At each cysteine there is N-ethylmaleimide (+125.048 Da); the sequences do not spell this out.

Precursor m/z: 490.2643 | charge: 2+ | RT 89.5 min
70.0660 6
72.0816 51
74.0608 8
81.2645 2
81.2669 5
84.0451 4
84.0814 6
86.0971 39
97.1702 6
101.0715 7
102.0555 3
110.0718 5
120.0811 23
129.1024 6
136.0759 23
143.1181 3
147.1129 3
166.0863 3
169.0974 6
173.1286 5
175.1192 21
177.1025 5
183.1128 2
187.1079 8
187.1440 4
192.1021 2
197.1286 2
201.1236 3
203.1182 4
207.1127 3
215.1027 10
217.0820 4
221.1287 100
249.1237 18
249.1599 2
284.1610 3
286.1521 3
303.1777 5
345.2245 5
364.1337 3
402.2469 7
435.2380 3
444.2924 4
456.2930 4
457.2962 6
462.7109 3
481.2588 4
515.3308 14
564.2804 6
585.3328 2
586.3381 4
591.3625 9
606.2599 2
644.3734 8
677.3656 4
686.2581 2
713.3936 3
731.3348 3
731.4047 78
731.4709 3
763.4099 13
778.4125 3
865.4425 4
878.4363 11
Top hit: TFSELVQR
Assignment confidence: high
Modifications: none | Monoisotopic mass: 978.5134 Da | Mass error: +0.6 ppm | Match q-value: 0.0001 | From protein: E3 ubiquitin-protein ligase UBR1 (Ubr1, Q9VX91) | Position in protein: 353-360 | Measured neutral mass: 978.514 Da | Residues whose order the peaks leave open: T1-F2
Assignments:
imm V: 72.0816
a1+: 74.0608
imm E-H2O: 84.0451
imm L/I: 86.0971
imm Q: 101.0715
imm E: 102.0555
imm F: 120.0811
y1+: 175.1192
int. SE: 217.0820
a2+: 221.1287
b2+: 249.1237
y2-NH3+: 286.1521
y2+: 303.1777
y3+: 402.2469
precursor-H2O++: 481.2588
y4+: 515.3308
y5+: 644.3734
y6-H2O+: 713.3936
y6+: 731.4047

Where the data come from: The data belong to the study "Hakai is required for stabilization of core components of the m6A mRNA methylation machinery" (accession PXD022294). The sample originates from Drosophila melanogaster. Experimental condition: strain: S2R+; material: cells; genotype: control knockdown (lacZ dsRNA). Proteins were digested with trypsin. Fragmentation: HCD; instrument: Q Exactive Plus.